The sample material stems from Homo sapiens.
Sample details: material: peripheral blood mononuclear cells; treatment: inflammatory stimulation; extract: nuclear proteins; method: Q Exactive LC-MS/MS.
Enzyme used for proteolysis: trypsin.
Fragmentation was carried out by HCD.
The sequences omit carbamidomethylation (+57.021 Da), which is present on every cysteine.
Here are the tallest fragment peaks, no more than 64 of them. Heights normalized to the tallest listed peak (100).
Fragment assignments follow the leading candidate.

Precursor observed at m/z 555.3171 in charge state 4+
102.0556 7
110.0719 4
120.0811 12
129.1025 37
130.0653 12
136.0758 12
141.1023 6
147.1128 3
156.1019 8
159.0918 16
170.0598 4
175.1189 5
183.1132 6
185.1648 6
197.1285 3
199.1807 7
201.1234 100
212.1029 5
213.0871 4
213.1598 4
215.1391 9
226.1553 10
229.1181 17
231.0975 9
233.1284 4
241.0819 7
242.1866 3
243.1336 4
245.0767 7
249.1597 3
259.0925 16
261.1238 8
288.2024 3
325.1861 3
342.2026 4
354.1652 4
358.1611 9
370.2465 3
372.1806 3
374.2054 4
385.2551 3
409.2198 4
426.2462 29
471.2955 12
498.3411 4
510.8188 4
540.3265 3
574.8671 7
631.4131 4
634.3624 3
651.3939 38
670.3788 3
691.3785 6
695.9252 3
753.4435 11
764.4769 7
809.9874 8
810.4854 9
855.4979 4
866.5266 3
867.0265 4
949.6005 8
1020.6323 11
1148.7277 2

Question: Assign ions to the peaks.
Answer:
y1	175.1189
y4	426.2462
y6	651.3939
y7	764.4769
y9	949.6005
y10	1020.6323
y10^2	510.8188
y11	1148.7277
y11^2	574.8671
y12^2	631.4131
y13^2	695.9252
y14^2	753.4435
y15^2	809.9874
y15^3	540.3265
y16^2	866.5266
b2	229.1181
b3	358.1611
y4-17	409.2198
y6-17	634.3624
a2	201.1234
int(IE-28)	215.1391
int(PK)	226.1553
int(EE-28)	231.0975
int(EE-18)	241.0819
int(LK)	242.1866
int(IE)	243.1336
int(DE)	245.0767
int(EE)	259.0925
int(IID)	342.2026
int(LKAG)	370.2465
int(KAGK)	385.2551
imm E	102.0556
y15^2 13C	810.4854
y16^2 13C	867.0265

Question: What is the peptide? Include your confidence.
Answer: DIEEIIDELKAGKIPKPGPR - 99%

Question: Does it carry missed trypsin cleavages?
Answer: Missed cleavages: 2; C-terminal to K10 and K13.

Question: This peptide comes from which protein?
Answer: NADH dehydrogenase [ubiquinone] flavoprotein 2, mitochondrial (NDUFV2, P19404), residues 200 to 219.